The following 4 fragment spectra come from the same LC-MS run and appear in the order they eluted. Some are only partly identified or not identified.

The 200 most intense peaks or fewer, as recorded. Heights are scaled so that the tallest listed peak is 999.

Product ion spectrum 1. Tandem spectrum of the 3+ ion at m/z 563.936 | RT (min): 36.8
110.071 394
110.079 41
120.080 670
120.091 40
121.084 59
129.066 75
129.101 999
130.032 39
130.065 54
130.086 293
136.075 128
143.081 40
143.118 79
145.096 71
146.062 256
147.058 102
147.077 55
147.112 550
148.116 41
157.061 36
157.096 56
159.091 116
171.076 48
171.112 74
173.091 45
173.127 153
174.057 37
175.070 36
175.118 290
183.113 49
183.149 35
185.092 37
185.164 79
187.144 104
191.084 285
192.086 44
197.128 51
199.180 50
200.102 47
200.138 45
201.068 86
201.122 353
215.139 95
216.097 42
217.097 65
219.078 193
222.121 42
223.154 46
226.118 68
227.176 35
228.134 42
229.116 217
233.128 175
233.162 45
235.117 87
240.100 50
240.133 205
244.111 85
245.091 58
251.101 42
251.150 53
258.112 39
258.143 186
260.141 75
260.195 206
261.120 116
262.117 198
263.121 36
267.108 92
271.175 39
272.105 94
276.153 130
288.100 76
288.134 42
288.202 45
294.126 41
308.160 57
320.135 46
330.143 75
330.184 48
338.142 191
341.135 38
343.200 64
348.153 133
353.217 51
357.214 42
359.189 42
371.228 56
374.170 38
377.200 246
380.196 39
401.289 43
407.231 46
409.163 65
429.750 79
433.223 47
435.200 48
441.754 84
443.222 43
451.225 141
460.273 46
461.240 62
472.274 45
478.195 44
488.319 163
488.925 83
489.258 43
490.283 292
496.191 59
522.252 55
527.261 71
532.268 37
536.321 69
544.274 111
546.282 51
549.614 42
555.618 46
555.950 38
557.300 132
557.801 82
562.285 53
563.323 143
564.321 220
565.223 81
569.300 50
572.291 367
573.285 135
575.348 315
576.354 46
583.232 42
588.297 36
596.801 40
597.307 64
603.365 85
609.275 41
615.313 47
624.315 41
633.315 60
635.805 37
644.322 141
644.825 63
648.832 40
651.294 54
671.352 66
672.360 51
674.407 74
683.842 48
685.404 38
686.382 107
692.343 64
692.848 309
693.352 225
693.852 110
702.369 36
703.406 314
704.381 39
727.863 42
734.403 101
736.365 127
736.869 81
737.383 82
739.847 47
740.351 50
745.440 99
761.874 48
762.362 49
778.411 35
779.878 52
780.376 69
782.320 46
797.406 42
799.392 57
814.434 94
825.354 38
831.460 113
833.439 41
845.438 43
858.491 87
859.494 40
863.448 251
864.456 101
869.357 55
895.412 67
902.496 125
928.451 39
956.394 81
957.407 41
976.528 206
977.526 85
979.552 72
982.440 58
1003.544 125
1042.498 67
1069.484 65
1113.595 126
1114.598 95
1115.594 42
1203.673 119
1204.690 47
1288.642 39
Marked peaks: H immonium at 110.071, y1-H2O at 129.101, y2-NH3^2+ at 130.065, y1-NH3 at 130.086, y1 at 147.112, y1 iso1 at 148.116, a2 at 191.084, a2 iso1 at 192.086, b2-H2O at 201.068, b2 at 219.078, y2-H2O at 258.143, y2 at 276.153, b3-H2O at 288.100, y3-H2O at 359.189, int. IEM at 374.170, y3 at 377.200, int. PC[+71.0371]H at 409.163, y4-H2O at 472.274, y4 at 490.283, int. SPC[+71.0371]H at 496.191, y9^2+ at 557.300, y9^2+ iso1 at 557.801, y5 at 603.365, y10-NH3^2+ at 635.805, y10^2+ at 644.322, y10^2+ iso1 at 644.825, y11-H2O^2+ at 683.842, y11^2+ at 692.848, y11^2+ iso1 at 693.352, y11^2+ iso2 at 693.852, y6 at 734.403, y12^2+ at 736.365, y12^2+ iso1 at 736.869, y13^2+ at 779.878, y13^2+ iso1 at 780.376, y7-H2O at 845.438, y7 at 863.448, y7 iso1 at 864.456, b8 at 956.394, y8 at 976.528, y8 iso1 at 977.526, y9 at 1113.595, y9 iso1 at 1114.598, y9 iso2 at 1115.594
What it could be: {"MSSPC[+71.0371]HIEMILTEK": "good"}
Taxon: Homo sapiens; Measured neutral mass: 1688.786 Da

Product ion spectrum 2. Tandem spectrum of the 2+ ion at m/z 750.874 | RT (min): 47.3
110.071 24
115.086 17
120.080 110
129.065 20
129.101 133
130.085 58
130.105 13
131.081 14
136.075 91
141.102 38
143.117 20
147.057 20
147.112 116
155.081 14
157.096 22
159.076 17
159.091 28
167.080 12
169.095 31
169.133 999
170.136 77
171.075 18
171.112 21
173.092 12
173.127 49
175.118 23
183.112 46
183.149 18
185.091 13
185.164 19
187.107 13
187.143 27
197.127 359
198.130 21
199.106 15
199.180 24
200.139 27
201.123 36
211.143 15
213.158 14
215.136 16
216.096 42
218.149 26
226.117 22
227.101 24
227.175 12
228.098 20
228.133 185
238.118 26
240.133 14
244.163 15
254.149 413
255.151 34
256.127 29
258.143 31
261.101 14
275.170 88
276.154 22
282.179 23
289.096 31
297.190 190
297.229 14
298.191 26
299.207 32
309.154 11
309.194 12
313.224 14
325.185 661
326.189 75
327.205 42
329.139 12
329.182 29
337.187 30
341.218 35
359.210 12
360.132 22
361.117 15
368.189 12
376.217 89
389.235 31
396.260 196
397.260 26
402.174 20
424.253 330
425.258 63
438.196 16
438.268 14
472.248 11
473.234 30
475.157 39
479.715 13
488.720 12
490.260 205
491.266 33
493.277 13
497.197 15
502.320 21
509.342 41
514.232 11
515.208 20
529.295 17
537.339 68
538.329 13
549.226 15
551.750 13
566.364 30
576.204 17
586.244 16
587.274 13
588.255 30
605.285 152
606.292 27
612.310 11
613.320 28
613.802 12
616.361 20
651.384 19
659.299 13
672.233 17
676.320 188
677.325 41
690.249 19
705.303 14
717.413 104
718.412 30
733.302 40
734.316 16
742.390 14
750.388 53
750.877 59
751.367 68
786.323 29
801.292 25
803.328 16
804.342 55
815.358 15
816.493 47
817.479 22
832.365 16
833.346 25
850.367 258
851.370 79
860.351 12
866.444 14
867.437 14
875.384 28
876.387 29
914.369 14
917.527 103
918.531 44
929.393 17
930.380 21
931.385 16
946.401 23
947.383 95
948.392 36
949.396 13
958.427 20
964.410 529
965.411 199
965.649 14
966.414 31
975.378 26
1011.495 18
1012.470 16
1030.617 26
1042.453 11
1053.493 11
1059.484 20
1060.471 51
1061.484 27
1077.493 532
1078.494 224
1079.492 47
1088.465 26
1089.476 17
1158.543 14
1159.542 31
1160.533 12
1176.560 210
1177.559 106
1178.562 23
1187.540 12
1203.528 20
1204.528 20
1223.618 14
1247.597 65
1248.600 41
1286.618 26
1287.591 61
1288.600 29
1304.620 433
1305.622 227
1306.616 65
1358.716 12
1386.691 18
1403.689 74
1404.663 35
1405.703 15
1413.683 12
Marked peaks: int. GA at 129.065, y1-H2O at 129.101, y1-NH3 at 130.085, y1-H2O iso1 at 130.105, int. TG-CO at 131.081, int. AV-CO at 143.117, y1 at 147.112, int. VG at 157.096, int. TG at 159.076, a2 at 169.133, a2 iso1 at 170.136, int. AV at 171.112, int. VI-CO at 185.164, b2 at 197.127, b2 iso1 at 198.130, y2-H2O at 200.139, y2-NH3 at 201.123, int. VI at 213.158, int. NT at 216.096, y2 at 218.149, int. IN at 228.133, b3 at 254.149, b3 iso1 at 255.151, y3-NH3 at 258.143, int. NC[+71.0371]-CO at 261.101, y3 at 275.170, int. NC[+71.0371] at 289.096, a4 at 297.190, a4 iso1 at 298.191, b4 at 325.185, b4 iso1 at 326.189, int. GAVI at 341.218, int. NC[+71.0371]A at 360.132, int. C[+71.0371]AD at 361.117, y4 at 376.217, a5 at 396.260, a5 iso1 at 397.260, b5 at 424.253, b5 iso1 at 425.258, y5-H2O at 472.248, y5-NH3 at 473.234, int. NC[+71.0371]AD at 475.157, y5 at 490.260, y5 iso1 at 491.266, a6 at 509.342, b6 at 537.339, y6-H2O at 587.274, y6-NH3 at 588.255, y6 at 605.285, y6 iso1 at 606.292, b7 at 651.384, y7-NH3 at 659.299, y7 at 676.320, y7 iso1 at 677.325, prec^2+ at 750.877, y8-H2O at 832.365, y8-NH3 at 833.346, y8 at 850.367, y8 iso1 at 851.370, y9-H2O at 946.401, y9-NH3 at 947.383, y9-NH3 iso1 at 948.392, y9-NH3 iso2 at 949.396, y9 at 964.410, y9 iso1 at 965.411, y9 iso2 at 966.414, b10 at 1011.495, y10-H2O at 1059.484, y10-NH3 at 1060.471, y10 at 1077.493, y10 iso1 at 1078.494, y10 iso2 at 1079.492, y11-H2O at 1158.543, y11-NH3 at 1159.542, y11 at 1176.560, y11 iso1 at 1177.559, y11 iso2 at 1178.562, y12 at 1247.597, y12 iso1 at 1248.600, y13-H2O at 1286.618, y13-NH3 at 1287.591, y13-NH3 iso1 at 1288.600, y13 at 1304.620, y13 iso1 at 1305.622, y13 iso2 at 1306.616, y14 at 1403.689
What it could be: {"PVGAVINC[+71.0371]ADNTGAK": "good"}
Taxon: Homo sapiens; Measured neutral mass: 1499.733 Da

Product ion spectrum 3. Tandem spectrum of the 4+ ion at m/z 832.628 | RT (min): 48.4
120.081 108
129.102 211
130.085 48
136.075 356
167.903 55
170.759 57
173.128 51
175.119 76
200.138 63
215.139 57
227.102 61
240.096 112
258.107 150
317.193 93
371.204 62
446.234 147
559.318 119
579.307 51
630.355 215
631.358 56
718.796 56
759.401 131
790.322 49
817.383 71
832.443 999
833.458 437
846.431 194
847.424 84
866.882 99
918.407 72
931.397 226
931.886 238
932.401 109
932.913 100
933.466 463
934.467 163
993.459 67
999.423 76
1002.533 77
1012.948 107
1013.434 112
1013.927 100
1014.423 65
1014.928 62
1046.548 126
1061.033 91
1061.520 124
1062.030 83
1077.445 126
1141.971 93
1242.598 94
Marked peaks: F immonium at 120.081, Y immonium at 136.075, y1 at 175.119, b2 at 200.138, int. EQ-H2O at 240.096, int. EQ at 258.107, y3 at 317.193, y7-H2O^2+ at 371.204, y4 at 446.234, y5 at 559.318, y6 at 630.355, y6 iso1 at 631.358, y7 at 759.401, y8 at 846.431, b15^2+ at 866.882, b16^2+ at 931.397, y9 at 933.466, y9 iso1 at 934.467, b17^2+ at 1012.948, y10 at 1046.548, b18^2+ at 1077.445
What it could be: {"AKVDEFPLC[+71.0371]GHM[+31.9898]VSDEYEQLSSEALEAAR": "speculative"}
Measured neutral mass: 3326.483 Da

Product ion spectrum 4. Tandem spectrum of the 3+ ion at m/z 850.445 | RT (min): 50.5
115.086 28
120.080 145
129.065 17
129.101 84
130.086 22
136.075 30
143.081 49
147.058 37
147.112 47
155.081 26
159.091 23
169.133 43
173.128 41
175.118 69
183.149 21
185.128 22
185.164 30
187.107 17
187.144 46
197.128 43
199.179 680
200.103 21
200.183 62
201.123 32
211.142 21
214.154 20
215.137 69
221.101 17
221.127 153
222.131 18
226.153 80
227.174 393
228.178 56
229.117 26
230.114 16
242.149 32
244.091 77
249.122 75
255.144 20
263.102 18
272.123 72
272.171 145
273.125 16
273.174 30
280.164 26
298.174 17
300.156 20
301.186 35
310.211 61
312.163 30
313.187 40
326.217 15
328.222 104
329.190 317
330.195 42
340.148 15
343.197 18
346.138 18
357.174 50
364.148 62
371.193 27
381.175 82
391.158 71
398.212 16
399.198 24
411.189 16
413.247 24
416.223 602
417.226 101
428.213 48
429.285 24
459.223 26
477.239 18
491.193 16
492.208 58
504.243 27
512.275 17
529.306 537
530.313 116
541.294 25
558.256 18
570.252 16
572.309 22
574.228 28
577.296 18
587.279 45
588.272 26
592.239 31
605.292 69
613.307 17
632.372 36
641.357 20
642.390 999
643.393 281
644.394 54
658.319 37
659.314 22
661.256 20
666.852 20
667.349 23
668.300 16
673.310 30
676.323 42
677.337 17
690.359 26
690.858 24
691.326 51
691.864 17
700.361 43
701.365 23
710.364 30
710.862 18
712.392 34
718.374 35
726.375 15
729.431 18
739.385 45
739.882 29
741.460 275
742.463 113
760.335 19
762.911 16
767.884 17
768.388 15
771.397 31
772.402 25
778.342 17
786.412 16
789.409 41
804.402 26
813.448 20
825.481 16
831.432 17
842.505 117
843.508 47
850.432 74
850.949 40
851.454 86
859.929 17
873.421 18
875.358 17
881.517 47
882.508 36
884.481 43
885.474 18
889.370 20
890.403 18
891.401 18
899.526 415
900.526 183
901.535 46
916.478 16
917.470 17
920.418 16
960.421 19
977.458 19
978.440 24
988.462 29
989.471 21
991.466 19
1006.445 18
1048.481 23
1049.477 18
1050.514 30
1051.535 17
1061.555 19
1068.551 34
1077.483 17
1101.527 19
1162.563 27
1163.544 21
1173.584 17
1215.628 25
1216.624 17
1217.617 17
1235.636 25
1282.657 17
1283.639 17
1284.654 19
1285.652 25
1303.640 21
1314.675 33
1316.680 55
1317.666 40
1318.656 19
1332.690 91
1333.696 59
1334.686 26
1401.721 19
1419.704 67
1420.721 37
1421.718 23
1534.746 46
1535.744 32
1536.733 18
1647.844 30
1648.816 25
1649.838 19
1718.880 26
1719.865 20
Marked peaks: F immonium at 120.080, int. GP at 155.081, int. TV-CO at 173.128, y1 at 175.118, int. LA at 185.128, int. LT-CO at 187.144, int. LT-H2O at 197.128, a2 at 199.179, y4-NH3^2+ at 200.103, a2 iso1 at 200.183, int. TV at 201.123, int. QL-CO at 214.154, int. LT at 215.137, int. TF-CO at 221.127, int. TF-CO iso1 at 222.131, int. PK at 226.153, b2 at 227.174, b2 iso1 at 228.178, int. LD at 229.117, int. QL at 242.149, int. DQ at 244.091, int. TF at 249.122, y2-NH3 at 255.144, int. FD at 263.102, y2 at 272.171, y2 iso1 at 273.174, int. ALD at 300.156, b3-H2O at 310.211, y3-NH3 at 312.163, y6-NH3^2+ at 313.187, b3 at 328.222, y3 at 329.190, y3 iso1 at 330.195, int. TFD-H2O at 346.138, int. DQL at 357.174, int. TFD at 364.148, int. FDQ at 391.158, y4-H2O at 398.212, y4-NH3 at 399.198, y8-NH3^2+ at 413.247, y4 at 416.223, y4 iso1 at 417.226, int. DQLA at 428.213, int. PKGC[+47.9847]G at 491.193, int. TFDQ at 492.208, int. FDQL at 504.243, y5-NH3 at 512.275, y5 at 529.306, y5 iso1 at 530.313, b5-H2O at 572.309, int. PKGC[+47.9847]GT at 592.239, y6 at 642.390, y6 iso1 at 643.393, y6 iso2 at 644.394, y13^2+ at 666.852, y13^2+ iso1 at 667.349, b6-H2O at 700.361, b6-H2O iso1 at 701.365, y14^2+ at 710.364, y14^2+ iso1 at 710.862, b6 at 718.374, y7 at 741.460, y7 iso1 at 742.463, y15^2+ at 767.884, y15^2+ iso1 at 768.388, b7-H2O at 813.448, y8-NH3 at 825.481, y8 at 842.505, y8 iso1 at 843.508, y17^2+ at 859.929, y9-H2O at 881.517, y9-NH3 at 882.508, b8-H2O at 884.481, y9 at 899.526, y9 iso1 at 900.526, y9 iso2 at 901.535, y18^2+ at 916.478, y10 at 1050.514, y12 at 1235.636, y13 at 1332.690, y13 iso1 at 1333.696, y15 at 1534.746, y15 iso1 at 1535.744, y17 at 1718.880
What it could be: {"ILTFDQLALDSPKGC[+47.9847]GTVLLSGPR": "tentative"}
Measured neutral mass: 2548.313 Da

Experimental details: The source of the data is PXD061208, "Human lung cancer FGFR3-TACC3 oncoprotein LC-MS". Derived from Homo sapiens. Sample details: strain: A549; material: cell lysate immunoprecipitate; extract: anti-FLAG immunoprecipitation. Protease: trypsin. For these measurements the instrument was Orbitrap Exploris 480 and fragmentation was done by HCD.